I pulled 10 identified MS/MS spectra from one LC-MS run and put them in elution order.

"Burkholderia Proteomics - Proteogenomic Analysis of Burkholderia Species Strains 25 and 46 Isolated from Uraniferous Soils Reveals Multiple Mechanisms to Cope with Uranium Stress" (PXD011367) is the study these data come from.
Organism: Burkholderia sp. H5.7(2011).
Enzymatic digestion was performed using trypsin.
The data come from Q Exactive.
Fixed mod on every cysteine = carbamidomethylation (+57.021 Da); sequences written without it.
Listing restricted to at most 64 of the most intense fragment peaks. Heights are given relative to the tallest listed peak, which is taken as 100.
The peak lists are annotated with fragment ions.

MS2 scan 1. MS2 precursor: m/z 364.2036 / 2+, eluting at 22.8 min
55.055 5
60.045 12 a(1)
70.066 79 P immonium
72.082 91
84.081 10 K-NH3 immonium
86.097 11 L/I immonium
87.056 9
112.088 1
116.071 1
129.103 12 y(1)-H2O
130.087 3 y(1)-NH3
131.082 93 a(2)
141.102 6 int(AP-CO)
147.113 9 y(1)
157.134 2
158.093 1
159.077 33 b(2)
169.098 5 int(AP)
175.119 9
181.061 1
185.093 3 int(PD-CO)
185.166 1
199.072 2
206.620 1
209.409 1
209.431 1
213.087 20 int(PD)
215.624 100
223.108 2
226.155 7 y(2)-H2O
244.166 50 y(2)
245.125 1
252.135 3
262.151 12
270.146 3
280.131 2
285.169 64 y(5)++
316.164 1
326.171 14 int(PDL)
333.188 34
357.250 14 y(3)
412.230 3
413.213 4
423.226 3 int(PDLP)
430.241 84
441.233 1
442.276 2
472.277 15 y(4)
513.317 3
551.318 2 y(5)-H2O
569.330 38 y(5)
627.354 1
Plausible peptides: {"SAPDLPK": "firm, 99%"}
Elemental formula: C32H54N8O11
Cleavages seen: 5 of 6
Order not shown by the fragments: S1-A2

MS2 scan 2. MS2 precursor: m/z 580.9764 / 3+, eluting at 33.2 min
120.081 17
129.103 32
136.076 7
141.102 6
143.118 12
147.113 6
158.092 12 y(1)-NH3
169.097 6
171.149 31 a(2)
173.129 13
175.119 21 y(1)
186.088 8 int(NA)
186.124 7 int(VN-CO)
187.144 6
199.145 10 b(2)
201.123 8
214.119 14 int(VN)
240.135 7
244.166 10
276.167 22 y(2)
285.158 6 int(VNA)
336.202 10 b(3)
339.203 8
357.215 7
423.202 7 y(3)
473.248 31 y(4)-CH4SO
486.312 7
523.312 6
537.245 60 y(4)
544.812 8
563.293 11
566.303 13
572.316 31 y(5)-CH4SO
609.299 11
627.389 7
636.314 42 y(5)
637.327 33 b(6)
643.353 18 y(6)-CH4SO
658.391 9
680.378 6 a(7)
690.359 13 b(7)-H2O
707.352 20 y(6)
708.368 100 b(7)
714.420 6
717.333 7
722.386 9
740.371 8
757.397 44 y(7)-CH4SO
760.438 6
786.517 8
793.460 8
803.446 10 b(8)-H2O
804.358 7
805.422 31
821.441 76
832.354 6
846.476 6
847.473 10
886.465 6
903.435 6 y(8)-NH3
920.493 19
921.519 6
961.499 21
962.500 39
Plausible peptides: {"VVHTEAALVNAVNM[Oxidation]TR": "firm, 99%"}
Elemental formula: C73H125N23O24S
Cleavages seen: 10 of 15
Order not shown by the fragments: T4-A6, L8-N10

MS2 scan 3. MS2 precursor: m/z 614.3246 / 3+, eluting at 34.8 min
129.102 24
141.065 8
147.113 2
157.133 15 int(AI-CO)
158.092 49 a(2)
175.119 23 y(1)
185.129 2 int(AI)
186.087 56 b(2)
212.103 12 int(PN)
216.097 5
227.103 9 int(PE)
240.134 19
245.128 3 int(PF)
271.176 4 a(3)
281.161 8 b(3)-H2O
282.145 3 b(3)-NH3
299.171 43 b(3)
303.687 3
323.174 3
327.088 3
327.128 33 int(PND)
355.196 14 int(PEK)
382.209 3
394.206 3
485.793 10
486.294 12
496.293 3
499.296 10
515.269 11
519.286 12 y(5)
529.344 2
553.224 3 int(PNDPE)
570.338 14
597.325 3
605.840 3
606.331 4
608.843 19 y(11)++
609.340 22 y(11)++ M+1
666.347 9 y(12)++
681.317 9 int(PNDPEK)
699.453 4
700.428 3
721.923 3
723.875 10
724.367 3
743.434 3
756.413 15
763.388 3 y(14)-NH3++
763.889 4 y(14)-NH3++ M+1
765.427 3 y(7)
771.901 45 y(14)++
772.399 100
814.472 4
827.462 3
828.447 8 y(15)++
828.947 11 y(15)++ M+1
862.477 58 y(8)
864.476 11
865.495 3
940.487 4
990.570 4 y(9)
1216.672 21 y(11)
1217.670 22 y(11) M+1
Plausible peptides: {"NAIPNDPEKPFVTSGVR": "firm, 99%"}
Elemental formula: C81H129N23O26
Cleavages seen: 9 of 16
Order not shown by the fragments: N1-A2, P4-N5, P7-E8, F11-V12, T13-V16

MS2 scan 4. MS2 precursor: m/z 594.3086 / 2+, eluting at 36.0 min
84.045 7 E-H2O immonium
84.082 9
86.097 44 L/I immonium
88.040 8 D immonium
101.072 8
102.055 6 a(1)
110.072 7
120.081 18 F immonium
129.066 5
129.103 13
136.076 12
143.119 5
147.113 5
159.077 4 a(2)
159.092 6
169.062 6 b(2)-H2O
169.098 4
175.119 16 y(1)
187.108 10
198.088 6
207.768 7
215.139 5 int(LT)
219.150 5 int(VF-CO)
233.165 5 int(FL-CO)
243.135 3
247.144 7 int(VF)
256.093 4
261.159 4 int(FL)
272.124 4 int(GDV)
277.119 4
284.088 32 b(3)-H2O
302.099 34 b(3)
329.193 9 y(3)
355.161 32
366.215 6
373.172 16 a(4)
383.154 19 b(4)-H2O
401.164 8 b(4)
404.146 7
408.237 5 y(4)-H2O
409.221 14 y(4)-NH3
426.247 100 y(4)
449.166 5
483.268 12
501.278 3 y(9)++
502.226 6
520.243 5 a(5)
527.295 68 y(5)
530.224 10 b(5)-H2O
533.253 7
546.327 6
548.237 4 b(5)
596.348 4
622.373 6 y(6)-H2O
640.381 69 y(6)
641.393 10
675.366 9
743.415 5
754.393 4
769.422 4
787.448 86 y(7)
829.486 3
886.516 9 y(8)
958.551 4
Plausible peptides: {"EGDVFLTPPGR": "firm, 99%"}
Elemental formula: C53H82N14O17
Cleavages seen: 8 of 10
Order not shown by the fragments: E1-G2, P9-G10

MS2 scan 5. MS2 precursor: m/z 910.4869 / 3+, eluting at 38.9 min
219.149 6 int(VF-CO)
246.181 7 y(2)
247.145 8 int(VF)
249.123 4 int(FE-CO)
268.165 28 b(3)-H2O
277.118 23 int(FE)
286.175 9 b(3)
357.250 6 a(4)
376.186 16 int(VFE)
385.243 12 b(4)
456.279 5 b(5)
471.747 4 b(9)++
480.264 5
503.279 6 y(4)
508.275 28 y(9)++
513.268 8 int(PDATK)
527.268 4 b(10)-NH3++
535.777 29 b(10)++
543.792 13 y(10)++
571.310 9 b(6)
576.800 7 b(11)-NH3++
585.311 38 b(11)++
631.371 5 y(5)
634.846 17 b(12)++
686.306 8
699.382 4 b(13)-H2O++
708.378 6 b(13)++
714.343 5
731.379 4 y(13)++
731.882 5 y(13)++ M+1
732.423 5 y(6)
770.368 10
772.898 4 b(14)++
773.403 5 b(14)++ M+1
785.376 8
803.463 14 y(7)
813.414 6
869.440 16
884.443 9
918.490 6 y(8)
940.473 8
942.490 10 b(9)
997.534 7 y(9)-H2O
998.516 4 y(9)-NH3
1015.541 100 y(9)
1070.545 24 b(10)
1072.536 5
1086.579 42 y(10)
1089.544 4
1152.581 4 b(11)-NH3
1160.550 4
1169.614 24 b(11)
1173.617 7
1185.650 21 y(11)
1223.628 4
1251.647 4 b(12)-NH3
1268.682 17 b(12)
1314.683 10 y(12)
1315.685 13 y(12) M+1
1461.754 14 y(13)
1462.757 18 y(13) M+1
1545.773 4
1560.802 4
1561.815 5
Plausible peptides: {"ATLVADKNEQVVFEVAPDATKQEVK": "firm, 99%"}
Elemental formula: C120H197N31O41
Cleavages seen: 18 of 24
Order not shown by the fragments: A1-L3, K7-E9, Q22-E23, V24-K25

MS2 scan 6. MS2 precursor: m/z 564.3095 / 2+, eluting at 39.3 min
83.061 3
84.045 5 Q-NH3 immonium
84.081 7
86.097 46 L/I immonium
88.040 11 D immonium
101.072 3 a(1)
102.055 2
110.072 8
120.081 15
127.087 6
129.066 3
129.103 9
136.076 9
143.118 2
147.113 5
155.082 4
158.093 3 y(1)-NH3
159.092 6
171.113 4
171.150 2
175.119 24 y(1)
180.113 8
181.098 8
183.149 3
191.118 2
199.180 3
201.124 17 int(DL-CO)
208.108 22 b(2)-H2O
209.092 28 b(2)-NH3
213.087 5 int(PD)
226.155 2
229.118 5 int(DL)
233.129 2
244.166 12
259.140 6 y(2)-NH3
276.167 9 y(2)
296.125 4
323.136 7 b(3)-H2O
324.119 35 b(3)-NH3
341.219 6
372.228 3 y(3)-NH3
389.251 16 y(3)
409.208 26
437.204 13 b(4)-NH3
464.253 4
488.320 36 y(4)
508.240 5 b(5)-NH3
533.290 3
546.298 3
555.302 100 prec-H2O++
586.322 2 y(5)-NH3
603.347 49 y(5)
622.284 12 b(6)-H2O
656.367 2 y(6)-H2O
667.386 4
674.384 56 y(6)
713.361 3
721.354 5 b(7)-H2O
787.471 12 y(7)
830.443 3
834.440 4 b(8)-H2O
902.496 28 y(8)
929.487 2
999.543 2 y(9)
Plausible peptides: {"QPDLADVLTR": "firm, 99%"}
Elemental formula: C48H82N14O17
Cleavages seen: 9 of 9
Order not shown by the fragments: none

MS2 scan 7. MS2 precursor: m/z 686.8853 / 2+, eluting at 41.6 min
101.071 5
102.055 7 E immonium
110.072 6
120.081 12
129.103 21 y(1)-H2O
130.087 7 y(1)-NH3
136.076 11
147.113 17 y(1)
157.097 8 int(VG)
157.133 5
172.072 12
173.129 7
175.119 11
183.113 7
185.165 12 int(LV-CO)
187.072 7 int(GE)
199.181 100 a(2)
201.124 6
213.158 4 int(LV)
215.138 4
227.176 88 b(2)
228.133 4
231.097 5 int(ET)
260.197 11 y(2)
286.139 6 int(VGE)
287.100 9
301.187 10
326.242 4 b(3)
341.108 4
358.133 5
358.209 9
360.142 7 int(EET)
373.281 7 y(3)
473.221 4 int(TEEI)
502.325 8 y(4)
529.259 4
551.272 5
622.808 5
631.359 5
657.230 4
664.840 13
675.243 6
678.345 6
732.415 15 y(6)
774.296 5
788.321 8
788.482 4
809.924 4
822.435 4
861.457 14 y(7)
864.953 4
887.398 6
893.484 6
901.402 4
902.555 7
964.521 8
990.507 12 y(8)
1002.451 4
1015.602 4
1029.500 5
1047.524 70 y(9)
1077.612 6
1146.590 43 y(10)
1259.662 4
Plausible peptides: {"LLVGEETEEILK": "firm, 99%"}
Elemental formula: C61H105N13O22
Cleavages seen: 9 of 11
Order not shown by the fragments: T7-E8

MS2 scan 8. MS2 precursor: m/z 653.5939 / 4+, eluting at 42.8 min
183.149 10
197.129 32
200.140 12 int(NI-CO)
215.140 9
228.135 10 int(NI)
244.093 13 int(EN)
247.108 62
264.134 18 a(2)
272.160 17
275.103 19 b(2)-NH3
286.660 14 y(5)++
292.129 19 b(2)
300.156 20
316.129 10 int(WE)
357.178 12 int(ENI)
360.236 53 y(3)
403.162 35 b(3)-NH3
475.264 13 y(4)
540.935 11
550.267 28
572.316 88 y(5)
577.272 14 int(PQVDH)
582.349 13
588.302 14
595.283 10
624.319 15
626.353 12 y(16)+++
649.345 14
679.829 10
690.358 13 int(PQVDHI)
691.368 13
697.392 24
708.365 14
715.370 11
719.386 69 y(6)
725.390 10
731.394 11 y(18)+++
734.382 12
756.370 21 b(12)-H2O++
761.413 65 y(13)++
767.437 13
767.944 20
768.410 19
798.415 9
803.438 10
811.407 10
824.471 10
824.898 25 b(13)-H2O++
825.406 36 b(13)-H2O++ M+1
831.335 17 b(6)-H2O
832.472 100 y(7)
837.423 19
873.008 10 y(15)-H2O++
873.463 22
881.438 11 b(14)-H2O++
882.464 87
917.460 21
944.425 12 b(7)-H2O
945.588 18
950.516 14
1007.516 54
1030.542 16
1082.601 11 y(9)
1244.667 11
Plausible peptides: {"QYQWENIKPQVDHIIFPDGKR": "firm, 99%"}
Elemental formula: C120H179N33O33
Cleavages seen: 10 of 20
Order not shown by the fragments: Q1-Y2, W4-E5, N6-K8, P9-D12, H13-I14, G19-R21

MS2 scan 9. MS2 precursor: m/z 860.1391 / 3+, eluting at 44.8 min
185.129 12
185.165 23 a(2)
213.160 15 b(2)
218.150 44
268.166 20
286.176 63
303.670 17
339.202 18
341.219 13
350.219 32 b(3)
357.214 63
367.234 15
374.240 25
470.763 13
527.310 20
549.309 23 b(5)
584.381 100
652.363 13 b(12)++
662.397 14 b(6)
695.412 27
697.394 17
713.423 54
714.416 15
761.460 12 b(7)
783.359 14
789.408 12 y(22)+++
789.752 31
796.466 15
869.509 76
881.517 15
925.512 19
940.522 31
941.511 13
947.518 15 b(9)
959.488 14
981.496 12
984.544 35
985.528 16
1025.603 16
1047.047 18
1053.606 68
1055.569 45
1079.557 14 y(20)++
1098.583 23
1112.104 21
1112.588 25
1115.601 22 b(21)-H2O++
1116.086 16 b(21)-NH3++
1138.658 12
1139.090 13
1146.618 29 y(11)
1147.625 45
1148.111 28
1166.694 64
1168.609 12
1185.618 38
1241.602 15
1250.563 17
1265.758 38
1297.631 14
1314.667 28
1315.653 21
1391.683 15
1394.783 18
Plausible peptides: {"VIHAQLVGEIKDEPNYDAALAALK": "good, 90%"}
Elemental formula: C116H188N30O36
Cleavages seen: 9 of 23
Order not shown by the fragments: V1-I2, G8-E9, I10-D12, P14-K24

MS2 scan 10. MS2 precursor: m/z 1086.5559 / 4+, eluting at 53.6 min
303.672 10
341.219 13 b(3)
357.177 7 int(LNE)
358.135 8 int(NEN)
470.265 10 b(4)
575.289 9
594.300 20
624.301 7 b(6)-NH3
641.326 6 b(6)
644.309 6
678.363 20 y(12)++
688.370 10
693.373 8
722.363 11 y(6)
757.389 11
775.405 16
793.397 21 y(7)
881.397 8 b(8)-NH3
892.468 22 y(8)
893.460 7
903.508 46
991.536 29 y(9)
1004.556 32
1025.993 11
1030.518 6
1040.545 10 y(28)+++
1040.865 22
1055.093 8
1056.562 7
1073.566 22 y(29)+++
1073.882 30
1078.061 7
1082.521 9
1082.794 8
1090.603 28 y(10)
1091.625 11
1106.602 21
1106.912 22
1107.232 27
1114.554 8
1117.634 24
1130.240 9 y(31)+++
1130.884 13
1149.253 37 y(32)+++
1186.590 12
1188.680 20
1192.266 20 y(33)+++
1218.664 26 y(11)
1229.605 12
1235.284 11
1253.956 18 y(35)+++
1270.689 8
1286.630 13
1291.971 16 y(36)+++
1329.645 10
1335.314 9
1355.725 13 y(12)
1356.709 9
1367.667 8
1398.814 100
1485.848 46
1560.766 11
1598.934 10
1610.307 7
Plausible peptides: {"LLNENGQEGAVVNASDVVFGRDYNEALIHQVVVAYQANAR": "good, 90%"}
Elemental formula: C189H296N56O62
Cleavages seen: 16 of 39
Order not shown by the fragments: L1-N3, A10-V11, N13-I28, Y35-R40